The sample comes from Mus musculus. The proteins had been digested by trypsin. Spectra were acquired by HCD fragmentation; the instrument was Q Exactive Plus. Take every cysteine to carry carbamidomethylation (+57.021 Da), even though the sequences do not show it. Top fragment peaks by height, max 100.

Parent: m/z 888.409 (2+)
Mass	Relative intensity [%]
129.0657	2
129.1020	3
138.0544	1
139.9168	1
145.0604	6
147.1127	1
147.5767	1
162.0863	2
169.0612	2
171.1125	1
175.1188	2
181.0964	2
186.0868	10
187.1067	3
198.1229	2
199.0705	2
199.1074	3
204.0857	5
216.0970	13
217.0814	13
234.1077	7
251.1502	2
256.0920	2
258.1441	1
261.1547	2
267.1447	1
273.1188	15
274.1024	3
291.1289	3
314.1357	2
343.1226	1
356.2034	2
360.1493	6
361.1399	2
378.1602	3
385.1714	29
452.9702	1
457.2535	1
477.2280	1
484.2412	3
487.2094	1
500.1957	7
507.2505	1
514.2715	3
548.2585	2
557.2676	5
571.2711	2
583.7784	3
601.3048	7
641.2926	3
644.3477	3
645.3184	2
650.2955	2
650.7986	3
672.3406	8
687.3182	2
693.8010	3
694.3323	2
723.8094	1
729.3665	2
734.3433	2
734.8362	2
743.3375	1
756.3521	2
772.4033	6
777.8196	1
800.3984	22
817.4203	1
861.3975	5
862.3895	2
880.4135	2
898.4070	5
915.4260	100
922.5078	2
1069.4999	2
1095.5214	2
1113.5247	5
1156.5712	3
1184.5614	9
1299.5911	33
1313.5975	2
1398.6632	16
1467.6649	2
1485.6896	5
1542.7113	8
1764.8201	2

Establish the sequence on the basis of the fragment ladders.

The precursor has m/z 888.409 and charge 2+, which gives a neutral mass of 1774.803 Da.

y-ion ladder, read starting at the C-terminus, from H2O plus a proton (19.018):
y2 234.1077: +215.0899 = possibly N + T, or Q + S (order not shown)
y3 291.1289: +57.0212 = G
y4 378.1602: +87.0313 = S
y5 477.2280: +99.0678 = V
y(n) 861.3975: +384.1695 = a gap, not read here
From the final y ion to the whole peptide (MH+): 914.41 = a gap, not read here

b-ion ladder, read starting at the N-terminus, from a single proton (1.007):
b(n) 356.2034: +355.1961 = a gap, not read here
b(n) 457.2535: +101.0501 = T
b(n) 514.2715: +57.0180 = G
b(n) 601.3048: +87.0333 = S
b(n) 672.3406: +71.0358 = A
b(n) 729.3665: +57.0259 = G
b(n) 800.3984: +71.0319 = A
b(n) 915.4260: +115.0276 = D
b(n) 1113.5247: +198.0987 = possibly P + T (order not shown)
b(n) 1184.5614: +71.0367 = A
b(n) 1299.5911: +115.0297 = D
b(n) 1398.6632: +99.0721 = V
b(n) 1485.6896: +87.0264 = S
b(n) 1542.7113: +57.0217 = G
Subtracting water and the last b ion from MH+: 215.09 = possibly N + T, or Q + S (order not shown)

That gives <gap 355.1961>TGSAGAD<gap 198.0987>ADVSG<gap 215.0899>; these steps do not settle the rest.

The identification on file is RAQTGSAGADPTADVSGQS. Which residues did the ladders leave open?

Gap 355.1961 -> RAQ (355.197)
Gap 198.0987 -> PT (198.100)
Gap 215.0899 -> QS (215.091)
The whole peptide comes to 1774.808 Da, against 1774.803 measured.

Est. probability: 99%
Identified fragments:
* 129.0657 = AG internal
* 145.0604 = GS internal
* 171.1125 = PT-CO internal
* 181.0964 = PT-H2O internal
* 186.0868 = GQ internal
* 187.1067 = VS internal
* 199.1074 = PT internal
* 216.0970 = y2-H2O
* 217.0814 = y2-NH3
* 234.1077 = y2
* 273.1188 = y3-H2O
* 274.1024 = y3-NH3
* 291.1289 = y3
* 314.1357 = DPT internal
* 356.2034 = b3
* 360.1493 = y4-H2O
* 378.1602 = y4
* 385.1714 = ADPT internal
* 457.2535 = b4
* 477.2280 = y5
* 484.2412 = PTADV internal
* 514.2715 = b5
* 548.2585 = b12-H2O^2+
* 557.2676 = b12^2+
* 571.2711 = PTADVS internal
* 583.7784 = b13-H2O^2+
* 601.3048 = b6
* 641.2926 = b14-H2O^2+
* 644.3477 = a7
* 650.2955 = b14^2+
* 672.3406 = b7
* 729.3665 = b8
* 734.3433 = b16-H2O^2+
* 734.8362 = b16-NH3^2+
* 772.4033 = a9
* 800.3984 = b9
* 861.3975 = y9
* 898.4070 = b10-NH3
* 915.4260 = b10
* 1095.5214 = b12-H2O
* 1113.5247 = b12
* 1156.5712 = a13
* 1184.5614 = b13
* 1299.5911 = b14
* 1398.6632 = b15
* 1485.6896 = b16
* 1542.7113 = b17